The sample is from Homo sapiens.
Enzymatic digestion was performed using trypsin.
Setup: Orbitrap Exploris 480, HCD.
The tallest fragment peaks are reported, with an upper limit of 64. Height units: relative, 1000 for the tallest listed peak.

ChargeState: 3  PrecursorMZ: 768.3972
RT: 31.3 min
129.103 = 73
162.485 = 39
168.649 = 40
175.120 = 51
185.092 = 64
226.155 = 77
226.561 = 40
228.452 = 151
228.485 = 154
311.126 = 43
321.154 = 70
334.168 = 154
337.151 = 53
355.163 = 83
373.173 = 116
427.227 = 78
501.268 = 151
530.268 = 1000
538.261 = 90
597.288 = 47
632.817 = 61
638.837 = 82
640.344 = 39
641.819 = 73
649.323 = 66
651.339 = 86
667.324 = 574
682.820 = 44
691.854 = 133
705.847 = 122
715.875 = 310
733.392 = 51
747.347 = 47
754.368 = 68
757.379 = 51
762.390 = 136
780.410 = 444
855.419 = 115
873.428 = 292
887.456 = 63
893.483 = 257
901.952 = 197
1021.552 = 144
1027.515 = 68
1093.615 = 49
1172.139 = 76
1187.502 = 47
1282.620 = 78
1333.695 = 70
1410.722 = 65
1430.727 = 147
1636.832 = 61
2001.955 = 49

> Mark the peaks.
ion	m/z
y1	175.120
int(PS)	185.092
b2	226.155
y6²⁺	334.168
int(PSST)	373.173
b5	501.268
y5	530.268
int(PGPSAQ)	538.261
b13-H2O²⁺	597.288
b14-H2O²⁺	632.817
y12²⁺	638.837
b14²⁺	641.819
y6-H2O	649.323
y6	667.324
b15²⁺	705.847
y14²⁺	715.875
b8-H2O	754.368
b16²⁺	762.390
y7	780.410
b9-H2O	855.419
b9	873.428
b18²⁺	887.456
y8	893.483
y18²⁺	901.952
y9	1021.552
b11	1027.515
b14	1282.620
y13	1333.695
y14	1430.727
b17	1636.832

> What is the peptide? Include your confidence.
KPSSTPSSTPGPSAQIIHPSNGR
ID confidence: almost certain, 99%
Runners-up: nothing close

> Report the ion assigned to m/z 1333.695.
You are looking at y13 at m/z 1333.695, which corresponds to the last 13 residues (GPSAQIIHPSNGR), charge 1+.

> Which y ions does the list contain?
y1, y5, y6, y7, y8, y9, y12, y13, y14 and y18.

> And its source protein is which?
Lysine-specific demethylase 4D (KDM4D, Q6B0I6), residues 428 to 450.

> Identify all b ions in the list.
b2, b5, b9, b11, b14, b15, b16, b17 and b18.